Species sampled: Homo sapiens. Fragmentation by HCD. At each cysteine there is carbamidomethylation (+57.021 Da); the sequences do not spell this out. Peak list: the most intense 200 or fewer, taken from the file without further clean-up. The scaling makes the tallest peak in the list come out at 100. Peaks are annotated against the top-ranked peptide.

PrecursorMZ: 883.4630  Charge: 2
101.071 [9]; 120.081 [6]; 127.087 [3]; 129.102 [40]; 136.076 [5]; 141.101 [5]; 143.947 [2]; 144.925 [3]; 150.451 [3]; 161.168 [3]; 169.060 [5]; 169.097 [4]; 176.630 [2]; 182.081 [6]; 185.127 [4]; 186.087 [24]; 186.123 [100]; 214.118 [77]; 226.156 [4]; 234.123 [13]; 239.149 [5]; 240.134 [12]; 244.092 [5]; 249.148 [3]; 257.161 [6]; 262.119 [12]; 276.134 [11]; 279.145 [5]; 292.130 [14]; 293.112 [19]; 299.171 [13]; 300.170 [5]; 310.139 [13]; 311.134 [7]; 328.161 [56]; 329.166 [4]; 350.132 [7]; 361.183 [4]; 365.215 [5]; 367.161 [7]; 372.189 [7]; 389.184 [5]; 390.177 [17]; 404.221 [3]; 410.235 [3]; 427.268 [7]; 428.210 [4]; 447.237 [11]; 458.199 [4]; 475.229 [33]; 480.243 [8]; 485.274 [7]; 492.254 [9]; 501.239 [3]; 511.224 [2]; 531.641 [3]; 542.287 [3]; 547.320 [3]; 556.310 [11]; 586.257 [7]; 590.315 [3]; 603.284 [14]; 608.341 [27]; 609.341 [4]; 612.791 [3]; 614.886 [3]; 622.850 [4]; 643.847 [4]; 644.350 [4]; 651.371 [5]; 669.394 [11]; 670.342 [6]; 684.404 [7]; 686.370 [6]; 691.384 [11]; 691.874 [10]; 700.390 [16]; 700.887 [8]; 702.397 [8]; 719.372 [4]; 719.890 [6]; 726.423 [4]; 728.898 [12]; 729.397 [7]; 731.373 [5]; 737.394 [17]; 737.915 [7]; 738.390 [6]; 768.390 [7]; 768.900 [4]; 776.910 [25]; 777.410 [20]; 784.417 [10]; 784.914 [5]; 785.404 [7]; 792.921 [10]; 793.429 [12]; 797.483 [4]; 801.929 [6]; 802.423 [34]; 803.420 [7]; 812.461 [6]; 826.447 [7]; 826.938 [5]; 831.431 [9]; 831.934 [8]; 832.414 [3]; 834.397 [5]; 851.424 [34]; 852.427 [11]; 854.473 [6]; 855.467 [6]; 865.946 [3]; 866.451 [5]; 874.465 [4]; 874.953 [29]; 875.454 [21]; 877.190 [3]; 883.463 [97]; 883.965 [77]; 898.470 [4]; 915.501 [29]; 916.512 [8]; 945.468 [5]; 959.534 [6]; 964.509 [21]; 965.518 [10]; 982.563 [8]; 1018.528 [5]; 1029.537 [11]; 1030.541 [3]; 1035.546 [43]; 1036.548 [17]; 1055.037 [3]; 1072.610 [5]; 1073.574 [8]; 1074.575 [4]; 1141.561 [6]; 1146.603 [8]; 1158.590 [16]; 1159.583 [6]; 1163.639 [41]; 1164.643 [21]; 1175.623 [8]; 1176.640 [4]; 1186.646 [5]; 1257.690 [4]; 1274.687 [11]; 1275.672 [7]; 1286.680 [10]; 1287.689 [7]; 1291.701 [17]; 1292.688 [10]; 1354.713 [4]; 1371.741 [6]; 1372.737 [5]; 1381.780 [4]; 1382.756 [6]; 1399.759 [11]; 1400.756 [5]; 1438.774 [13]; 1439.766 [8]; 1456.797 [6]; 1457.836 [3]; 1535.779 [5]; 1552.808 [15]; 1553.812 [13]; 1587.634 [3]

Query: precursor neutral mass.
1764.911 Da; that is (m/z − 1.00728) times 2.

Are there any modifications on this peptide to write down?
Negative.

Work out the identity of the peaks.
101.071 imm(Q) | 120.081 imm(F) | 136.076 imm(Y) | 182.081 y1 | 185.127 internal-AI | 186.087 internal-GQ | 186.123 a2 | 214.118 b2 | 234.123 internal-NF-CO | 244.092 internal-NE | 257.161 internal-QK | 262.119 internal-NF | 276.134 internal-FQ | 292.130 y2-H2O | 293.112 y2-NH3 | 299.171 internal-AIN | 300.170 a3 | 310.139 y2 | 311.134 b3-NH3 | 328.161 b3 | 329.166 b3 M+1 | 350.132 y3-NH3 | 367.161 y3 | 372.189 internal-NEK | 390.177 internal-NFQ | 427.268 internal-KAIN | 447.237 a4 | 458.199 b4-NH3 | 475.229 b4 | 480.243 y4 | 485.274 internal-INEK | 586.257 b5-NH3 | 603.284 b5 | 608.341 y5 | 609.341 y5 M+1 | 643.847 b11++ | 644.350 b11++ M+1 | 691.384 b12-H2O++ | 691.874 b12-NH3++ | 700.390 b12++ | 700.887 b12++ M+1 | 719.372 y6-H2O | 719.890 y12++ | 728.898 b13++ | 729.397 b13++ M+1 | 731.373 b6 | 768.390 y13-NH3++ | 776.910 y13++ | 777.410 y13++ M+1 | 784.417 b7-H2O | 785.404 b7-NH3 | 792.921 b14++ | 793.429 b14++ M+1 | 802.423 b7 | 803.420 b7 M+1 | 826.447 y14++ | 834.397 y7-NH3 | 851.424 y7 | 852.427 y7 M+1 | 874.465 p-H2O++ | 874.953 p-NH3++ | 875.454 p-NH3++ M+1 | 883.463 p++ | 883.965 p++ M+1 | 898.470 b8-NH3 | 915.501 b8 | 916.512 b8 M+1 | 964.509 y8 | 965.518 y8 M+1 | 1018.528 y9-NH3 | 1029.537 b9 | 1030.541 b9 M+1 | 1035.546 y9 | 1036.548 y9 M+1 | 1141.561 b10-NH3 | 1146.603 y10-NH3 | 1158.590 b10 | 1163.639 y10 | 1164.643 y10 M+1 | 1274.687 y11-NH3 | 1286.680 b11 | 1287.689 b11 M+1 | 1291.701 y11 | 1382.756 b12-NH3 | 1399.759 b12 | 1400.756 b12 M+1 | 1438.774 y12 | 1439.766 y12 M+1 | 1456.797 b13 | 1535.779 y13-NH3 | 1552.808 y13 | 1553.812 y13 M+1

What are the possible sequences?
NVNFQKAINEKLGQY
Certainty: 99%
Competing matches: none

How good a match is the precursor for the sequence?
By calculation the m/z is 883.4652, which means an error of -2.5 ppm.

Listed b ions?
b2, b3, b4, b5, b6, b7, b8, b9, b10, b11, b12, b13 and b14.

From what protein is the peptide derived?
Complement C4-A (C4A, P0C0L4), residues 680 to 694 (not unique: other genes encoding it, 1).